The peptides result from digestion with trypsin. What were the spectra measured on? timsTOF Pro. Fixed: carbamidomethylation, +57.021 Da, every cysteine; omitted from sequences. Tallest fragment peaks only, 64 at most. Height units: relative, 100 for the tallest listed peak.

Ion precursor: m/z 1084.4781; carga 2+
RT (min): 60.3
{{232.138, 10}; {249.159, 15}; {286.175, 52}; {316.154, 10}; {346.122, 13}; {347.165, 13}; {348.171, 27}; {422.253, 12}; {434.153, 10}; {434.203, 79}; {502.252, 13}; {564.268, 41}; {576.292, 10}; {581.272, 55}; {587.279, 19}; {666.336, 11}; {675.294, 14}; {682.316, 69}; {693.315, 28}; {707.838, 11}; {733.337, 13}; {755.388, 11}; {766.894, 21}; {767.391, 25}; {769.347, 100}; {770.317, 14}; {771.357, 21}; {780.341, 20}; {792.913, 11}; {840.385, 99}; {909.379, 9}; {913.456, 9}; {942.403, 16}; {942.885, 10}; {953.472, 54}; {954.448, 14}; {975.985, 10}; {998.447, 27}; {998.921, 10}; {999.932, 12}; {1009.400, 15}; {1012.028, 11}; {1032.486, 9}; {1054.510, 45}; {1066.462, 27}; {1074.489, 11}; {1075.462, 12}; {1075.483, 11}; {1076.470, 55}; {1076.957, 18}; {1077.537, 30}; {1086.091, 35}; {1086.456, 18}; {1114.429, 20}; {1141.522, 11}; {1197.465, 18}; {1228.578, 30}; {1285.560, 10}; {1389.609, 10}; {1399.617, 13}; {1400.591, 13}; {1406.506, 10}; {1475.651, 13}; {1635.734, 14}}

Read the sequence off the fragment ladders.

The precursor, m/z 1084.4781 with charge state 2+, has neutral mass 2166.942 Da.

Series: y; read from: C-terminus; start: water plus a proton (19.018):
y2 232.138: +213.120 = a mass that would fit G + R, or N + V
y3 347.165: +115.027 = perhaps D
y4 434.203: +87.038 = S
y5 581.272: +147.069 = F
y6 682.316: +101.044 = T
y7 769.347: +87.031 = S
y8 840.385: +71.038 = A
y9 953.472: +113.087 = L/I
y10 1054.510: +101.038 = T
y12 1228.578: +174.068 = perhaps S + S
y14 1475.651: +247.073 = a mass that would fit C(+57.02) + S
From the last y ion to the intact peptide (MH+): 692.30 = residues left unassigned

b-ion series, N-terminus onward, starting at 1.007 (a proton):
b ion 286.175: +285.168 = a mass that would fit V + W
b ion 564.268: +278.093 = a mass that would fit D + Y, or F + M, or M + M(+15.99)
b ion 693.315: +129.047 = E
b ion 780.341: +87.026 = S
b ion 1114.429: +334.088 = residues left unassigned
b ion 1399.617: +285.188 = residues left unassigned

Across the two ladders, b 780.341 to the complement of y 1228.578: 160.04 = C(+57.02)

Combined: {285.168}{278.093}ESC{174.068}TLASTFS{115.027}{213.120}. These steps give only the mass of each gap. Each L may be isoleucine.

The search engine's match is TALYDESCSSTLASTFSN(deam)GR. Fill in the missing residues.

- TAL: calculated 285.169, observed 285.168
- YD: calculated 278.090, observed 278.093
- SS: calculated 174.064, observed 174.068
- N(deam): calculated 115.027, observed 115.027
- GR: calculated 213.123, observed 213.120
Total: 2166.938 Da calculated, 2166.942 Da from the precursor.

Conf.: strong, 95%
Peak assignments:
232.138 → y2
286.175 → b3
347.165 → y3
434.203 → y4
564.268 → b5
581.272 → y5
675.294 → b6-18
682.316 → y6
693.315 → b6
769.347 → y7
780.341 → b7
840.385 → y8
953.472 → y9
998.447 → y18^2
1009.400 → b9-18
1054.510 → y10
1075.462 → precursor-18^2
1114.429 → b10
1197.465 → b11-18
1228.578 → y12
1399.617 → b13
1475.651 → y14